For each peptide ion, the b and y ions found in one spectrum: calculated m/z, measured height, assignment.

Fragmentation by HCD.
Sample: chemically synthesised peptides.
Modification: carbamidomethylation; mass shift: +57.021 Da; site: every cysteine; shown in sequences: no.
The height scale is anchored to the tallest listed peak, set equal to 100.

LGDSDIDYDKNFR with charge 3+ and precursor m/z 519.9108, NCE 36
'171.1128','14' <b2>
'175.1190','10' <y1>
'282.6663','2' <y4^2>
'286.1397','5' <b3>
'322.1874','10' <y2>
'340.1797','2' <y5^2>
'421.7114','12' <y6^2>
'436.2303','20' <y3>
'479.2249','19' <y7^2>
'488.1987','4' <b5>
'535.7669','21' <y8^2>
'564.3253','52' <y4>
'593.2804','9' <y9^2>
'636.7964','17' <y10^2>
'679.3522','38' <y5>
'694.3099','6' <y11^2>
'722.8206','16' <y12^2>
'842.4155','54' <y6>
'957.4424','100' <y7>
'1070.5265','19' <y8>
'1185.5535','9' <y9>
'1272.5854','3' <y10>

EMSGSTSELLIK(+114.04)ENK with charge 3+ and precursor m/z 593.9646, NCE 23
'147.1128','4' <y1>
'261.0904','7' <b2>
'261.1557','5' <y2>
'316.6718','4' <y4^2>
'373.2138','8' <y5^2>
'390.1983','7' <y3>
'429.7558','7' <y6^2>
'486.2979','3' <y7^2>
'550.8192','1' <y8^2>
'594.3351','100' <y9^2>
'632.3362','23' <y4>
'644.8590','21' <y10^2>
'688.3750','20' <y11^2>
'716.8857','34' <y12^2>
'745.4203','22' <y5>
'760.4017','74' <y13^2>
'809.2982','3' <b8>
'825.9220','3' <y14^2>
'858.5043','10' <y6>
'922.3823','3' <b9>
'971.5884','5' <y7>
'1035.4663','1' <b10>
'1100.6310','2' <y8>
'1187.6631','1' <y9>

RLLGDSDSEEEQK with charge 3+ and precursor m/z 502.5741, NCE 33
'147.1128','17' <y1>
'270.1924','22' <b2>
'275.1714','19' <y2>
'375.1692','4' <y6^2>
'383.2765','44' <b3>
'404.2140','10' <y3>
'440.2980','30' <b4>
'533.2566','53' <y4>
'555.3250','100' <b5>
'642.3569','29' <b6>
'662.2991','31' <y5>
'749.3312','50' <y6>
'757.3839','56' <b7>
'844.4159','10' <b8>
'864.3582','14' <y7>
'951.3901','2' <y8>
'973.4585','5' <b9>
'1231.5437','1' <b11>